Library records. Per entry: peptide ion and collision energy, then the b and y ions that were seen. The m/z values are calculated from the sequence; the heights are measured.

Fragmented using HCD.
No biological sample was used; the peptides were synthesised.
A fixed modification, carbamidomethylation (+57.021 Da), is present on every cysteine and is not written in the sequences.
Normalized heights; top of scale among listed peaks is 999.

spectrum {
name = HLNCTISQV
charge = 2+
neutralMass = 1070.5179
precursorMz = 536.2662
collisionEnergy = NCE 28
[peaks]
ion at 118.086, 250 (y1)
ion at 246.145, 266 (y2)
ion at 251.150, 169 (b2)
ion at 313.639, 274 (b5(2+))
ion at 333.177, 267 (y3)
ion at 365.193, 112 (b3)
ion at 370.181, 87 (b6(2+))
ion at 413.697, 269 (b7(2+))
ion at 525.224, 126 (b4)
ion at 626.271, 758 (b5)
ion at 739.356, 999 (b6)
ion at 826.388, 311 (b7)
ion at 954.446, 265 (b8)
}

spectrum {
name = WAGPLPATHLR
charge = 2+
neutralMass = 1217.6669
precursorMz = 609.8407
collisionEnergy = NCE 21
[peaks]
ion at 175.119, 54 (y1)
ion at 258.124, 191 (b2)
ion at 315.145, 129 (b3)
ion at 347.703, 53 (y6(2+))
ion at 425.262, 23 (y3)
ion at 452.772, 169 (y8(2+))
ion at 481.283, 999 (y9(2+))
ion at 516.801, 214 (y10(2+))
ion at 525.282, 150 (b5)
ion at 694.399, 437 (y6)
ion at 904.536, 129 (y8)
ion at 961.558, 350 (y9)
ion at 1032.595, 55 (y10)
}

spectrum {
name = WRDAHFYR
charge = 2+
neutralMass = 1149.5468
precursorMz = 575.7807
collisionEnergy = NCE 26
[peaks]
ion at 175.119, 999 (y1)
ion at 343.188, 266 (b2)
ion at 458.215, 816 (b3)
ion at 488.725, 231 (b7(2+))
ion at 693.347, 784 (y5)
ion at 808.374, 492 (y6)
ion at 813.379, 182 (b6)
ion at 976.442, 712 (b7)
}

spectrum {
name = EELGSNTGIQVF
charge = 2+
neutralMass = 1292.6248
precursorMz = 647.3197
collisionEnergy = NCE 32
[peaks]
ion at 166.086, 999 (y1)
ion at 259.092, 211 (b2)
ion at 265.155, 395 (y2)
ion at 372.177, 53 (b3)
ion at 731.321, 52 (b7)
ion at 788.342, 258 (b8)
ion at 901.426, 162 (b9)
ion at 1029.485, 103 (b10)
}

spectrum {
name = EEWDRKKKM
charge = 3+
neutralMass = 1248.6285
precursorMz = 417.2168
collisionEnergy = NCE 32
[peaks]
ion at 150.058, 691 (y1)
ion at 278.153, 547 (y2)
ion at 345.726, 696 (y5(2+))
ion at 403.239, 919 (y6(2+))
ion at 406.248, 218 (y3)
ion at 486.749, 212 (b7(2+))
ion at 496.279, 999 (y7(2+))
ion at 550.796, 821 (b8(2+))
ion at 560.800, 288 (y8(2+))
ion at 805.471, 157 (y6)
ion at 972.490, 162 (b7)
}

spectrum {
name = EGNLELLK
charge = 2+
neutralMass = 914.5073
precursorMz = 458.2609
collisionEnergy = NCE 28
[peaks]
ion at 147.113, 792 (y1)
ion at 187.071, 44 (b2)
ion at 260.197, 542 (y2)
ion at 301.114, 46 (b3)
ion at 308.207, 19 (y5(2+))
ion at 365.229, 42 (y6(2+))
ion at 373.281, 673 (y3)
ion at 393.740, 6 (y7(2+))
ion at 414.198, 15 (b4)
ion at 502.324, 999 (y4)
ion at 543.241, 12 (b5)
ion at 615.408, 321 (y5)
ion at 656.325, 11 (b6)
ion at 729.451, 165 (y6)
ion at 786.472, 141 (y7)
}

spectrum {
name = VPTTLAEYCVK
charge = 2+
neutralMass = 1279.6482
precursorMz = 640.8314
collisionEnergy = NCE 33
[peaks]
ion at 147.113, 207 (y1)
ion at 197.128, 462 (b2)
ion at 246.181, 130 (y2)
ion at 298.176, 212 (b3)
ion at 385.181, 4 (y6(2+))
ion at 399.224, 89 (b4)
ion at 406.212, 349 (y3)
ion at 441.723, 28 (y7(2+))
ion at 492.247, 13 (y8(2+))
ion at 512.308, 44 (b5)
ion at 542.771, 11 (y9(2+))
ion at 569.275, 511 (y4)
ion at 583.345, 27 (b6)
ion at 591.297, 877 (y10(2+))
ion at 698.318, 374 (y5)
ion at 712.388, 47 (b7)
ion at 769.355, 999 (y6)
ion at 875.451, 16 (b8)
ion at 882.439, 503 (y7)
ion at 983.487, 727 (y8)
ion at 1035.482, 21 (b9)
ion at 1084.534, 724 (y9)
ion at 1134.550, 4 (b10)
ion at 1181.587, 156 (y10)
}

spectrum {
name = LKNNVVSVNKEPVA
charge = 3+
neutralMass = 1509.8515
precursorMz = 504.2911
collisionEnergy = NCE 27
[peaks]
ion at 189.123, 60 (y2)
ion at 242.186, 65 (b2)
ion at 285.174, 319 (b5(2+))
ion at 286.176, 191 (y3)
ion at 329.182, 10 (y6(2+))
ion at 334.708, 152 (b6(2+))
ion at 356.229, 17 (b3)
ion at 378.224, 96 (b7(2+))
ion at 378.716, 61 (y7(2+))
ion at 415.219, 65 (y4)
ion at 422.232, 16 (y8(2+))
ion at 427.758, 14 (b8(2+))
ion at 470.272, 174 (b4)
ion at 471.766, 18 (y9(2+))
ion at 543.314, 92 (y5)
ion at 548.827, 38 (b10(2+))
ion at 569.341, 920 (b5)
ion at 613.349, 999 (b11(2+))
ion at 657.357, 591 (y6)
ion at 661.875, 573 (b12(2+))
ion at 668.409, 202 (b6)
ion at 699.391, 14 (y13(2+))
ion at 711.409, 316 (b13(2+))
ion at 755.441, 220 (b7)
ion at 756.425, 197 (y7)
ion at 843.457, 680 (y8)
ion at 854.509, 55 (b8)
ion at 942.525, 87 (y9)
ion at 968.552, 30 (b9)
}